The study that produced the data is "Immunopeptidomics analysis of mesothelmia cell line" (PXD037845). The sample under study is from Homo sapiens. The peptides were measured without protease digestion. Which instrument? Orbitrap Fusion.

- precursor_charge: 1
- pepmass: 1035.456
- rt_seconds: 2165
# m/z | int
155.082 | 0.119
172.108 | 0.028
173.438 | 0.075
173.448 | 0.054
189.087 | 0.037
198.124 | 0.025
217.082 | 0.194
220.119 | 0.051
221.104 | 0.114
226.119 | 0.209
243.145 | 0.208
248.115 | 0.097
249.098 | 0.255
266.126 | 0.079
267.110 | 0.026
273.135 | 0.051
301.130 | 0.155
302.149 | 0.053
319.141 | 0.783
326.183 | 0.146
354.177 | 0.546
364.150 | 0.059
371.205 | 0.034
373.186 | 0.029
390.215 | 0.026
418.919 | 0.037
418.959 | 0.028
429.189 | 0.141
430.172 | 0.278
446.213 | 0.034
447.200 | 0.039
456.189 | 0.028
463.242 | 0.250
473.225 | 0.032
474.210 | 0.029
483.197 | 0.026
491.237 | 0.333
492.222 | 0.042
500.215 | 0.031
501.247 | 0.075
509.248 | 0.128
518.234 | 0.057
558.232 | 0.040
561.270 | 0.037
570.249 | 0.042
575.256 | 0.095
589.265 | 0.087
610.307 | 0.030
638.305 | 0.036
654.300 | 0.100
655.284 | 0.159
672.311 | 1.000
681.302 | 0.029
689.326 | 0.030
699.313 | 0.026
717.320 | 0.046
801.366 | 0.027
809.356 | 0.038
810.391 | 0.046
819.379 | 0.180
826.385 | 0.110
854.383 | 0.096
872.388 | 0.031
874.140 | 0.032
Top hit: SEFPGAQHY
ID confidence: very high
Alternatives: nothing close
Theoretical neutral mass: 1034.4458 Da
Protein: ADP-dependent glucokinase (ADPGK, Q9BRR6)
Species: Homo sapiens
Observed mass: 1034.449 Da
Residues whose order the peaks leave open: S1-E2, G5-A6
Marked peaks:
- 189.087: a2
- 217.082: b2
- 226.119: int. PGA
- 301.130: y2-18
- 302.149: int. FPG
- 319.141: y2
- 354.177: int. PGAQ
- 364.150: b3
- 373.186: int. FPGA
- 429.189: y3-18
- 447.200: y3
- 491.237: int. PGAQH
- 500.215: b5-18
- 558.232: y5-17
- 561.270: a6
- 575.256: y5
- 589.265: b6
- 655.284: y6-17
- 672.311: y6
- 689.326: a7
- 699.313: b7-18
- 717.320: b7
- 819.379: y7
- 826.385: a8
- 854.383: b8